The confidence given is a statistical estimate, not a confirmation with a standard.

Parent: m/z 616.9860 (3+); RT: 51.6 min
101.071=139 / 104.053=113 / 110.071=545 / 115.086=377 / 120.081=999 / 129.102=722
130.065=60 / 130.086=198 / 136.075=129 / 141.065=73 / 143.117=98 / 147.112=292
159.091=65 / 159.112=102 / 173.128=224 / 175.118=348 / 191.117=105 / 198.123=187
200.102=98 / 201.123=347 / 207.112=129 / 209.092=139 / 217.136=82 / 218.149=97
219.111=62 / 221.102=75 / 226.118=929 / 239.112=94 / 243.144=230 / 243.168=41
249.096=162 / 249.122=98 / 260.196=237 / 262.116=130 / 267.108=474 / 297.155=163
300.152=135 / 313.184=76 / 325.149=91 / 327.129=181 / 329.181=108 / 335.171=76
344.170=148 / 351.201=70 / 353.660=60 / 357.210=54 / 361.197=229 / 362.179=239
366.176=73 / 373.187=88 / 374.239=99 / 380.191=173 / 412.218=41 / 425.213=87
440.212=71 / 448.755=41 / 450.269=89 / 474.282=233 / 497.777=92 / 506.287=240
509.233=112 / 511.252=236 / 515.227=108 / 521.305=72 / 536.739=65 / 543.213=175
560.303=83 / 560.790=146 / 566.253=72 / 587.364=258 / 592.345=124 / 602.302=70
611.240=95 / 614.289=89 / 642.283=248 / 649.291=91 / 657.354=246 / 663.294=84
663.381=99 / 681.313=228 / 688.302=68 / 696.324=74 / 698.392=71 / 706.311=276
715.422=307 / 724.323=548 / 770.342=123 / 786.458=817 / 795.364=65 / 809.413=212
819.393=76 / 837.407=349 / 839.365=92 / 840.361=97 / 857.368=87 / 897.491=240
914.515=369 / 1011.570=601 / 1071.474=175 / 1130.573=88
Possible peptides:
- HEIEGTGLPQAQLLWR at M+1: high
Elemental formula: C83H130N24O24 | Calculated mass: 1846.9690 Da | Backbone bonds with an ion: 13 of 15 | Order not fixed by the main ion series: H1-E2, T6-G7
Interpreted peaks:
175.118 y1
361.197 y2
474.282 y3
587.364 y4
715.422 y5
786.458 y6
914.515 y7
1011.570 y8
506.287 y8^2
267.108 b2
380.191 b3
509.233 b4
566.253 b5
724.323 b7
837.407 b8
344.170 y2-NH3
698.392 y5-NH3
897.491 y7-NH3
497.777 y8-NH3^2
249.096 b2-H2O
362.179 b3-H2O
649.291 b6-H2O
325.149 b6-H2O^2
706.311 b7-H2O
353.660 b7-H2O^2
819.393 b8-H2O
239.112 a2
696.324 a7
809.413 a8
297.155 int(PQA)
300.152 int(IEG)
313.184 int(AQL)
329.181 int(GTGL)
425.213 int(PQAQ)
101.071 imm(Q)
110.071 imm(H)
159.091 imm(W)

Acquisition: Sample: Homo sapiens. Conditions of this sample: strain: SW480; material: cells; extract: cytoplasmic fraction; treatment: KP772; method: shotgun LC-MS/MS, Q Exactive. Protease for the digest: trypsin. Fragmentation = HCD.